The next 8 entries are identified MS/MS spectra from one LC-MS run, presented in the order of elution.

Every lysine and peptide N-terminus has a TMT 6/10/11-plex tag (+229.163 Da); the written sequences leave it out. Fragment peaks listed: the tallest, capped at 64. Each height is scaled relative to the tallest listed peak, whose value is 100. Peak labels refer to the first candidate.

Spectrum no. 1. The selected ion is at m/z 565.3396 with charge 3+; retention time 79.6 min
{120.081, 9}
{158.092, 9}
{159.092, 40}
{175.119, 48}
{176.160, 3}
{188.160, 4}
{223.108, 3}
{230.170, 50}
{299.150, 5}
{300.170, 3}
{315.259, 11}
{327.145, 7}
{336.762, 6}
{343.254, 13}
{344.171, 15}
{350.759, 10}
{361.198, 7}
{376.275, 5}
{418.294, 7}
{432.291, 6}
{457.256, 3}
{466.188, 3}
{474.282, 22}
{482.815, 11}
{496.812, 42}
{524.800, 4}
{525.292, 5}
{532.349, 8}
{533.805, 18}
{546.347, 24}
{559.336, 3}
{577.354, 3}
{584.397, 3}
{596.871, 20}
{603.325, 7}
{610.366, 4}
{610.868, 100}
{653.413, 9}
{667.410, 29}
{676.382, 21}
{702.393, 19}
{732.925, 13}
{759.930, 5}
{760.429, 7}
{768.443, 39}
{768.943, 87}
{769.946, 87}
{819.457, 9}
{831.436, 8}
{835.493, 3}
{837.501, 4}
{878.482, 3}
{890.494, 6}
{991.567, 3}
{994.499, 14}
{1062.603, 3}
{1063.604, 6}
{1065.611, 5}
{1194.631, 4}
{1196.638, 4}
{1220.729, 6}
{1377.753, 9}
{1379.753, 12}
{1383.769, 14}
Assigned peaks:
175.119 y1 +R
361.198 y2 +W
474.282 y3 +L
603.325 y4 +E
702.393 y5 +V
831.436 y6 +E
994.499 y7 +Y
676.382 y8(2+) +K
343.254 b1 +I
350.759 b2(2+) +K
432.291 b3(2+) +Y
496.812 b4(2+) +E
546.347 b5(2+) +V
1220.729 b6 +E
610.868 b6(2+)
667.410 b7(2+) +L
158.092 y1-17
344.171 y2-17
457.256 y3-17
315.259 a1
559.336 precursor-18(3+)
300.170 int LW
159.092 Imm-W
230.170 tag ion
Rank 1: IKYEVELWR
Assignment confidence: 0.99

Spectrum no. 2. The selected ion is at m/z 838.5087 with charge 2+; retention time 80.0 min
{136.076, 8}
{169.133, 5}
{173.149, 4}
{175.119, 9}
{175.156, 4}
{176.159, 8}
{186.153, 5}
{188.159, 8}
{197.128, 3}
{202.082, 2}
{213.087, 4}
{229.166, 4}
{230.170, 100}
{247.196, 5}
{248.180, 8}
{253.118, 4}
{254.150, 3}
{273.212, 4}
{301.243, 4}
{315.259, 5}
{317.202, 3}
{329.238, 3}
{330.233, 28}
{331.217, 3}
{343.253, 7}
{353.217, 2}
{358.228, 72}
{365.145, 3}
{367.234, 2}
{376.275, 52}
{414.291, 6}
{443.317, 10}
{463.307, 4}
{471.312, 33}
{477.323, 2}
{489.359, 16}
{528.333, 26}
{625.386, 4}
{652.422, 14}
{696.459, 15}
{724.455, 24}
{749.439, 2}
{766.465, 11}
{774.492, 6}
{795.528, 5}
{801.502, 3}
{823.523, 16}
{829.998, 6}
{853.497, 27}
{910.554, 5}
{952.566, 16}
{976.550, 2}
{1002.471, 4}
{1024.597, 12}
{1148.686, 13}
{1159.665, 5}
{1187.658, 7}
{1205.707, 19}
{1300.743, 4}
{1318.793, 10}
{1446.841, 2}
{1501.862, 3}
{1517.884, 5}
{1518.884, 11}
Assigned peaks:
376.275 y1 +K
489.359 y2 +I
652.422 y3 +Y
766.465 y4 +N
853.497 y5 +S
952.566 y6 +V
1148.686 y8 +PV
1205.707 y9 +G
1318.793 y10 +L
358.228 b1 +Q
471.312 b2 +L
528.333 b3 +G
625.386 b4 +P
724.455 b5 +V
823.523 b6 +V
910.554 b7 +S
1024.597 b8 +N
1187.658 b9 +Y
1300.743 b10 +I
749.439 y4-17
330.233 a1
443.317 a2
696.459 a5
795.528 a6
1159.665 a9
829.998 precursor-17(2+)
169.133 int PV-28
197.128 int PV
202.082 int SN
254.150 int GPV
353.217 int GPVV
365.145 int SNY
367.234 int LGPV
136.076 Imm-Y
230.170 tag ion
Rank 1: QLGPVVSNYIK
Assignment confidence: 0.99

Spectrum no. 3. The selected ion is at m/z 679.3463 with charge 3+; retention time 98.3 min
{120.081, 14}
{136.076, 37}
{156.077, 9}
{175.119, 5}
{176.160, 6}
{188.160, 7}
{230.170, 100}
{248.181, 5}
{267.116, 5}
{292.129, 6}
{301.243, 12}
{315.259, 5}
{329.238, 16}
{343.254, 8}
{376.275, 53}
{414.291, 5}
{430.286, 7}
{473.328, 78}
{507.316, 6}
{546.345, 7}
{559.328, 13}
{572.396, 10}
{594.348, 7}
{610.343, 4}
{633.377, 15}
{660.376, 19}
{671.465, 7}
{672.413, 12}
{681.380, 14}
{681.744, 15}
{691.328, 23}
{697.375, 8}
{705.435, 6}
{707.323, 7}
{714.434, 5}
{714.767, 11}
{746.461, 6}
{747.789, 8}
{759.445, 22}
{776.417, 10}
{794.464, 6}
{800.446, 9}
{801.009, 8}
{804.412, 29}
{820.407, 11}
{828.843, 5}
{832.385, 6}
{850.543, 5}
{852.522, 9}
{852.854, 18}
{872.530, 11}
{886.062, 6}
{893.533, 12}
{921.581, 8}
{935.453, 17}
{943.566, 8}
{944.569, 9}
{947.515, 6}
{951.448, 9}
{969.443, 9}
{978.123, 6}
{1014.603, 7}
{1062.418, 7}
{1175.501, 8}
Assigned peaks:
376.275 y1 +K
507.316 y2 +M
594.348 y3 +S
681.380 y4 +S
794.464 y5 +L
691.328 b5
804.412 b6 +I
951.448 b7 +M(ox)
776.417 a6
136.076 Imm-Y
230.170 tag ion
Rank 1: ESMGGIM(ox)YQLSSMK
Assignment confidence: 0.90
Runners-up: ESM(ox)GGIMYQLSSMK - 0.05
The doubt is over which residue is modified.

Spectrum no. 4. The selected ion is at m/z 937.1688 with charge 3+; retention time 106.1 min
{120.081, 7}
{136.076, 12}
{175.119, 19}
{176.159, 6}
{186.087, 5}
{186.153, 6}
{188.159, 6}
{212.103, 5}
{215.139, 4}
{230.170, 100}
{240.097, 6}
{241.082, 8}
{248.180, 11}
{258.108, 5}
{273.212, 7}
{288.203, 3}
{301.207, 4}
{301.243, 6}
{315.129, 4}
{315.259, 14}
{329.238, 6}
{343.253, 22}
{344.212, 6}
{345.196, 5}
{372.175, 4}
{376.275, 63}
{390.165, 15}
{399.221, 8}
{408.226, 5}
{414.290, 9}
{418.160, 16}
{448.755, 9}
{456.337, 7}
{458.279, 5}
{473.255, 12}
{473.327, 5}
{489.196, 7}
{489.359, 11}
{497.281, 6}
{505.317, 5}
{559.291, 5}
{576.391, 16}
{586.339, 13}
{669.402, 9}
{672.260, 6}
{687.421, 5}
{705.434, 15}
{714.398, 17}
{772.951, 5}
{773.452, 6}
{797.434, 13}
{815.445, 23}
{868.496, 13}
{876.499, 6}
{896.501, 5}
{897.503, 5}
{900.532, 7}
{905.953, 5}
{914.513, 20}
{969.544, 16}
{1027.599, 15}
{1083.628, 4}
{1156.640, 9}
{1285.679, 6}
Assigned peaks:
376.275 y1 +K
489.359 y2 +I
576.391 y3 +S
705.434 y4 +E
868.496 y5 +Y
969.544 y6 +T
344.212 b1 +N
473.255 b2 +E
586.339 b3 +I
714.398 b4 +Q
815.445 b5 +T
914.513 b6 +V
1027.599 b7 +L
1156.640 b8 +E
1285.679 b9 +E
687.421 y4-18
797.434 b5-18
896.501 b6-18
186.087 int GQ
215.139 int LT
240.097 int EQ-18
258.108 int EQ
315.129 int QEG
372.175 int LEE
136.076 Imm-Y
230.170 tag ion
Rank 1: NEIQTVLEEQEGQLTYESIK
Assignment confidence: 0.99

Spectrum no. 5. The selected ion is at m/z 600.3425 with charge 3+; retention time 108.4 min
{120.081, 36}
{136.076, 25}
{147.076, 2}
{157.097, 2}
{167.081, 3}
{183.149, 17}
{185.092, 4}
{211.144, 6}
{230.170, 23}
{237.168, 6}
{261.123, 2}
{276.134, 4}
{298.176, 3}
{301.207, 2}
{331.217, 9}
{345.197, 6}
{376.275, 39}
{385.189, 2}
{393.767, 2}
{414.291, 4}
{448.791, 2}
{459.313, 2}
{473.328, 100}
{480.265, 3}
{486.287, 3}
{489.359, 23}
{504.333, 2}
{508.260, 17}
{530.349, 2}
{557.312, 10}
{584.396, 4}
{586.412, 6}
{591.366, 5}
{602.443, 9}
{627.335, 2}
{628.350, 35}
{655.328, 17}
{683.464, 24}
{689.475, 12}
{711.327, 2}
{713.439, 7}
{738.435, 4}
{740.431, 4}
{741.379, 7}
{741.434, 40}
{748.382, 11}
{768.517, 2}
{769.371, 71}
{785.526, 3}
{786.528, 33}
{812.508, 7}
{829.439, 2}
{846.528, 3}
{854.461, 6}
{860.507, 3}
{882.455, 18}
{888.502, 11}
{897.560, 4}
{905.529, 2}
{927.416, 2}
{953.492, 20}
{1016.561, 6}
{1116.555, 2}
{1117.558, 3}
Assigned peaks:
376.275 y1 +K
473.328 y2 +P
237.168 y2(2+)
586.412 y3 +L
683.464 y4 +P
846.528 y5 +Y
345.197 b1 +D
508.260 b2 +Y
655.328 b3 +F
769.371 b4 +N
882.455 b5 +I
953.492 b6 +A
1116.555 b7 +Y
480.265 a2
627.335 a3
741.379 a4
854.461 a5
183.149 int PL-28
211.144 int PL
261.123 int YP
120.081 Imm-F
136.076 Imm-Y
230.170 tag ion
Rank 1: DYFNIAYPLPK
Assignment confidence: 0.99

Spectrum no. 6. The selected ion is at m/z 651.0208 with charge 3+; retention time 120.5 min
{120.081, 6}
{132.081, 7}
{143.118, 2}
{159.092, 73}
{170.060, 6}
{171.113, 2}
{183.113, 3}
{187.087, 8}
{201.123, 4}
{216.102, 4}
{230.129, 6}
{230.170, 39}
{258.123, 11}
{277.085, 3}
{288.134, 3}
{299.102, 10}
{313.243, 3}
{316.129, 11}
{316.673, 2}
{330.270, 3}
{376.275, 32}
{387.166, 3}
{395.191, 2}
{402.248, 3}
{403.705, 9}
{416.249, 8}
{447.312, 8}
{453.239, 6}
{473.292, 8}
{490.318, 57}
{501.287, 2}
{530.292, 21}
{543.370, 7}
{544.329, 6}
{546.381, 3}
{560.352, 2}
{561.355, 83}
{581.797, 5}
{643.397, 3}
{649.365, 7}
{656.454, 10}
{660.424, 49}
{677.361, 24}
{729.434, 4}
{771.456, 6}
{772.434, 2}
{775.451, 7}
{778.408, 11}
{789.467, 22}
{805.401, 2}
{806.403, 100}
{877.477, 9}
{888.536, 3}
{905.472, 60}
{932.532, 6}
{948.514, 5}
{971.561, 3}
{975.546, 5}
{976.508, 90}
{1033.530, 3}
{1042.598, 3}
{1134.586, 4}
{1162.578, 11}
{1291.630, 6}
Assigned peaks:
376.275 y1 +K
490.318 y2 +N
561.355 y3 +A
660.424 y4 +V
789.467 y5 +E
975.546 y6 +W
416.249 b1 +W
530.292 b2 +N
677.361 b3 +F
806.403 b4 +E
905.472 b5 +V
976.508 b6 +A
1162.578 b7 +W
1291.630 b8 +E
473.292 y2-17
544.329 y3-17
643.397 y4-17
771.456 y5-18
772.434 y5-17
649.365 a3
778.408 a4
877.477 a5
948.514 a6
1134.586 a7
143.118 int VA-28
171.113 int VA
230.129 int AW-28
258.123 int AW
288.134 int WE-28
316.129 int WE
387.166 int AWE
120.081 Imm-F
159.092 Imm-W
230.170 tag ion
Rank 1: WNFEVAWEVANK
Assignment confidence: 0.99

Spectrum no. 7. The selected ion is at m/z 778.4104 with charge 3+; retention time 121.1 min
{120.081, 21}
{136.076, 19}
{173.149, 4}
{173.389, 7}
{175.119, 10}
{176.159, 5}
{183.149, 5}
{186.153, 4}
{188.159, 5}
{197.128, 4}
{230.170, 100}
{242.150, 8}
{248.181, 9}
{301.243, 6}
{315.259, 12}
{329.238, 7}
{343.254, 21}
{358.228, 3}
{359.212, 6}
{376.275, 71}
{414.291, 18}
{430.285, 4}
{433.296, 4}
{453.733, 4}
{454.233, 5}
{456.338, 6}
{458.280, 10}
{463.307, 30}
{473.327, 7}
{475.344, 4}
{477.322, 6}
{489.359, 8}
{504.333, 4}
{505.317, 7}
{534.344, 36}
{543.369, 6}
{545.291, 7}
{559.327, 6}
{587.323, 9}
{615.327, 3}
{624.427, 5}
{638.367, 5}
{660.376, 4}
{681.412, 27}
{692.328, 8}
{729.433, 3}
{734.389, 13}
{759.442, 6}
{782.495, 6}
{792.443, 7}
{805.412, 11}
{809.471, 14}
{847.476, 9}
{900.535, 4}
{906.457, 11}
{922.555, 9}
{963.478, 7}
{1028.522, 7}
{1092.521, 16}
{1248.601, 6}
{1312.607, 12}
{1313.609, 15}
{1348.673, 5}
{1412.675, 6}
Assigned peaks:
376.275 y1 +K
463.307 y2 +S
534.344 y3 +A
681.412 y4 +F
809.471 y5 +Q
922.555 y6 +I
359.212 b1 +E
545.291 b2 +W
692.328 b3 +M(ox)
805.412 b4 +L
906.457 b5 +T
963.478 b6 +G
1092.521 b7 +E
1312.607 b9 +YG
792.443 y5-17
1028.522 b7-64
1248.601 b9-64
242.150 int IQ
120.081 Imm-F
136.076 Imm-Y
230.170 tag ion
1313.609 b9+i
Rank 1: EWM(ox)LTGEYGVIQFASK
Assignment confidence: 0.99

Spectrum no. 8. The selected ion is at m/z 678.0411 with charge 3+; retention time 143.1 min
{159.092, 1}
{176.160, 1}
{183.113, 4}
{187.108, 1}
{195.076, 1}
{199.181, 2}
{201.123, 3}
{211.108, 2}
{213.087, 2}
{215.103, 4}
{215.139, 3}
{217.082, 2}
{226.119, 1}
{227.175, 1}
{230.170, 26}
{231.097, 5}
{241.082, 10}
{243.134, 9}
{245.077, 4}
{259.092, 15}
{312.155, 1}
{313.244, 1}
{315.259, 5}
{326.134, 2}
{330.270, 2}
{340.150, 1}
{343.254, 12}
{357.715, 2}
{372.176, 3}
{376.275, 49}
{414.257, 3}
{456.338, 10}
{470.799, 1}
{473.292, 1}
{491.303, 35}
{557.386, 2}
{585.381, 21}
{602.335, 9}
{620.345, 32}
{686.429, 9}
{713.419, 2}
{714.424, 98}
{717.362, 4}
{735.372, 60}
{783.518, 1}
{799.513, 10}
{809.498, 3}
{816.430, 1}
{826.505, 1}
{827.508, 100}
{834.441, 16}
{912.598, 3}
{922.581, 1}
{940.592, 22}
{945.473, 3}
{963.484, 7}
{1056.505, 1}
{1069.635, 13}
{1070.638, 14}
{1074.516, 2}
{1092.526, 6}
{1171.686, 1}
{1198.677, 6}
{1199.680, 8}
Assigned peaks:
376.275 y1 +K
491.303 y2 +D
620.345 y3 +E
735.372 y4 +D
834.441 y5 +V
963.484 y6 +E
1092.526 y7 +E
343.254 b1 +I
456.338 b2 +L
585.381 b3 +E
714.424 b4 +E
827.508 b5 +L
940.592 b6 +I
1069.635 b7 +E
1198.677 b8 +E
473.292 y2-18
602.335 y3-18
717.362 y4-18
816.430 y5-18
945.473 y6-18
1074.516 y7-18
809.498 b5-18
922.581 b6-18
315.259 a1
557.386 a3
686.429 a4
799.513 a5
912.598 a6
187.108 int VD-28
199.181 int LI-28
215.103 int VD
215.139 int LE-28
217.082 int DE-28
227.175 int LI
231.097 int EE-28
241.082 int EE-18
243.134 int LE
245.077 int DE
259.092 int EE
372.176 int LEE
230.170 tag ion
1070.638 b7+i
1199.680 b8+i
Rank 1: ILEELIEEVDEDK
Assignment confidence: 0.99

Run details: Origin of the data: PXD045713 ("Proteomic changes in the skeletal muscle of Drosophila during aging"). Species of origin: Drosophila melanogaster. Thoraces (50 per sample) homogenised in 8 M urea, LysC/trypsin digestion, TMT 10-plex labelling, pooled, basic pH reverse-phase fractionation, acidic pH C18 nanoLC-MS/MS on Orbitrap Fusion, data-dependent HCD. Recorded for this sample: run type: fraction series; strain: w1118; material: thorax (skeletal muscle), male; mixed conditions: age 1 week and 8 weeks; fraction: 6. The digest was prepared with trypsin. Mass spectrometer: Orbitrap Fusion. Fragmentation method: HCD.